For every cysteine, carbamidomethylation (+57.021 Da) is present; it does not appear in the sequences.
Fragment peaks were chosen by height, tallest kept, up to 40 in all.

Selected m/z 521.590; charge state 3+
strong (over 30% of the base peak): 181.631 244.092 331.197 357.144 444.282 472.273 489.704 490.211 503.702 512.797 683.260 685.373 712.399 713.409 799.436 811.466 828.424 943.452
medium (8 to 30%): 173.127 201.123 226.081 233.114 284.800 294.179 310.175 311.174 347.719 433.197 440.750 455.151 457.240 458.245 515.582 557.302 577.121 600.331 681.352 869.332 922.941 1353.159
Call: DSDHVEWHIIPSK, 0.99
Modifications: none
Source protein: Uncharacterized protein YJL132W (YJL132W, P47014)
Neutral mass: 1561.748 Da
Matched peaks: y3 at 331.197, y6(2+) at 347.719, y7(2+) at 440.750, y4 at 444.282, b4 at 455.151, b8(2+) at 503.702, precursor-18(3+) at 515.582, b6 at 683.260, b7 at 869.332

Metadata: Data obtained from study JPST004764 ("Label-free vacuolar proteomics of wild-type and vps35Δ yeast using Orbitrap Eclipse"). Material from Saccharomyces cerevisiae was analysed. Experimental condition: strain: BY4741; material: isolated vacuoles; genotype: wild type; time: stationary phase. Proteolysis: trypsin. The peptide ions were fragmented by HCD; the mass spectrometer was Orbitrap Eclipse.